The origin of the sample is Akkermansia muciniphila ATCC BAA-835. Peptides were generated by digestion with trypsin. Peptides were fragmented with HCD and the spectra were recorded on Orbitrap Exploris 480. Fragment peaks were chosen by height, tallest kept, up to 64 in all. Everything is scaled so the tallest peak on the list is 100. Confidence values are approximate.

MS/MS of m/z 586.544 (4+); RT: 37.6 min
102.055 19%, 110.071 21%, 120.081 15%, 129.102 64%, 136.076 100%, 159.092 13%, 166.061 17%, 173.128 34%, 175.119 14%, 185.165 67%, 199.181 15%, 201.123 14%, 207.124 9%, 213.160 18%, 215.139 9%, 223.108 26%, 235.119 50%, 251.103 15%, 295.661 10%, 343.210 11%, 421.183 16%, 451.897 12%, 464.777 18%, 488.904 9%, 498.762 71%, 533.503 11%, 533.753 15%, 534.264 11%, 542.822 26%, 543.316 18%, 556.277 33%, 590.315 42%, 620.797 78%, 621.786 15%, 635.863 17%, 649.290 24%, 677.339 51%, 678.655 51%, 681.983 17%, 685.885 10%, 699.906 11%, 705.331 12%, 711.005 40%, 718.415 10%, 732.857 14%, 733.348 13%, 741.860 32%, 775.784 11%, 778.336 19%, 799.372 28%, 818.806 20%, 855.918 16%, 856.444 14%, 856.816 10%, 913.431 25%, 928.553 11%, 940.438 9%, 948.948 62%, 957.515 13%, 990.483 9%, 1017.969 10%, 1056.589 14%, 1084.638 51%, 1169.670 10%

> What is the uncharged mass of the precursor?
It comes to 2342.147 Da, via (m/z − 1.00728) × 4.

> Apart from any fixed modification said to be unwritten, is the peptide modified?
The answer is no.

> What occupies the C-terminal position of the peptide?
That is arginine (R).

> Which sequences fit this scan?
#1 VLPHADLDELEDHFRYAFR	very strong, 99%

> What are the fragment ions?
imm. E: 102.06
imm. H: 110.07
imm. F: 120.08
imm. Y: 136.08
y(1): 175.12
a(2): 185.17
PH-CO internal: 207.12
b(2): 213.16
PH internal: 235.12
PHAD internal: 421.18
y(10)³⁺: 451.90
y(7)²⁺: 498.76
y(17)⁴⁺: 533.50
y(17)⁴⁺ M+1: 533.75
PHADL internal: 534.26
y(8)²⁺: 556.28
y(9)²⁺: 620.80
PHADLD internal: 649.29
y(10)²⁺: 677.34
y(16)³⁺: 678.66
y(17)³⁺: 711.01
y(11)-H2O²⁺: 732.86
y(11)-NH3²⁺: 733.35
y(11)²⁺: 741.86
y(12)²⁺: 799.37
y(13)²⁺: 855.92
y(14)²⁺: 913.43
y(15)-NH3²⁺: 940.44
y(15)²⁺: 948.95
b(9): 990.48